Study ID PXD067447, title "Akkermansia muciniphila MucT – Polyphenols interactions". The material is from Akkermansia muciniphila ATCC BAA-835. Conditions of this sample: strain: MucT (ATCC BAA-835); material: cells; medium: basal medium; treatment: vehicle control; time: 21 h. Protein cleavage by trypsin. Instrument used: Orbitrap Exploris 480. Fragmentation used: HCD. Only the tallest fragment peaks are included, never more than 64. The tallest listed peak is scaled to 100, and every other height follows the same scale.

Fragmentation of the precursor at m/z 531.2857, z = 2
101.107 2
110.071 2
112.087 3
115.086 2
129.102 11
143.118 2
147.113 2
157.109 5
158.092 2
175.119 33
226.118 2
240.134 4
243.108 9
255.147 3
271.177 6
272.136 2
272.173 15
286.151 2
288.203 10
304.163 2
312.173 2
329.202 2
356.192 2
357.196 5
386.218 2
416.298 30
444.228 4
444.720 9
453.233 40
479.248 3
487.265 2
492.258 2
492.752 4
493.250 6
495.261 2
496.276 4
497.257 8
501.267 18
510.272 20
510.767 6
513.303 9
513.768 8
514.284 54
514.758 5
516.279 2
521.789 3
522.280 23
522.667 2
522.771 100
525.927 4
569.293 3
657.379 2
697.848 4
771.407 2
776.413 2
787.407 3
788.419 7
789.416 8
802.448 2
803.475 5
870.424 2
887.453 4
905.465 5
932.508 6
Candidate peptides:
1. RESFRPNR [80%]
2. something unlisted [20%]
What each peak is: 112.087 R-NH3 immonium | 157.109 y1-H2O | 158.092 y1-NH3 | 175.119 y1 | 272.136 y2-NH3 | 286.151 b2 | 386.218 y3 | 444.228 b7^2 | 444.720 y7-NH3^2 | 453.233 y7^2 | 522.280 prec-H2O^2 | 522.771 prec-NH3^2 | 776.413 y6 | 870.424 b7-NH3 | 887.453 b7 | 905.465 y7